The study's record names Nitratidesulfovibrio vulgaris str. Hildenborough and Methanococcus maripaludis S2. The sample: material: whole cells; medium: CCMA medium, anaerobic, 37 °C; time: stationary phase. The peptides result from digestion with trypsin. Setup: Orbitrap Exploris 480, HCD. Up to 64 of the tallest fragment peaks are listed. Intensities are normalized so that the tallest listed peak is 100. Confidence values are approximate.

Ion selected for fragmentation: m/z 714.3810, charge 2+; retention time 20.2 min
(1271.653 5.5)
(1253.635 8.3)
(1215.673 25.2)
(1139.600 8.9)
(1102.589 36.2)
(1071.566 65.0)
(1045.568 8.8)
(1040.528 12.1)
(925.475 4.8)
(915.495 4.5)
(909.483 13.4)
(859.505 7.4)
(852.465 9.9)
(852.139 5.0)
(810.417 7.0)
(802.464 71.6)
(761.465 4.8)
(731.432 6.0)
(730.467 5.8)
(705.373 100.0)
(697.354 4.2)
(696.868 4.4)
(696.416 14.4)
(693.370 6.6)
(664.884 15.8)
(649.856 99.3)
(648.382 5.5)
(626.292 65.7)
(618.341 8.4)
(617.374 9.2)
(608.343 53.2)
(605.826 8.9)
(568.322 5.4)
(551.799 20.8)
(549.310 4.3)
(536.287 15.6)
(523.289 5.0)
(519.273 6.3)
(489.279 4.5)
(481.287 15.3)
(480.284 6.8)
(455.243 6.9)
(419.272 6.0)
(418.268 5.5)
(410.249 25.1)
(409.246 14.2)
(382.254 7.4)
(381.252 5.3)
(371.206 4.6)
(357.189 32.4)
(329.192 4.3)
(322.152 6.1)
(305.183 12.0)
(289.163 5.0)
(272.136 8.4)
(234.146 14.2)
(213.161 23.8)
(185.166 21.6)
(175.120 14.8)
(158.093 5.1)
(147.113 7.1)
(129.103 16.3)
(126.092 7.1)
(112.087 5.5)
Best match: EARPGDAIVMVGGR
Chance of being right: 99%
Modifications: none
Monoisotopic mass: 1426.7351 Da
Mass error: +8.7 ppm
Share of listed intensity explained: 56%
Cleavages seen: 9 of 13
Measured neutral mass: 1426.747 Da
Residues the ladder does not order: A2-R3, P4-D6
Assigned peaks: y1 175.120, y3 289.163, y5 519.273, y6 618.341, y7 731.432, y8 802.464, y11 1071.566, y11++ 536.287, y13++ 649.856, b3 357.189, b6 626.292, b8 810.417, b9 909.483, b9++ 455.243, b10 1040.528, b11 1139.600, b13 1253.635, y1-NH3 158.093, y3-NH3 272.136, y4-NH3 371.206, y12-NH3++ 605.826, a3 329.192, prec-H2O++ 705.373, Imm-R-NH3 112.087
Likely co-fragmented peptide: VLLGGEEIKQSVR, charge 2, m/z 714.42; its peaks: b2 213.161, y4 489.279, y5 617.374, y7 859.505, y9 1045.568, y10 1102.589, y11 1215.673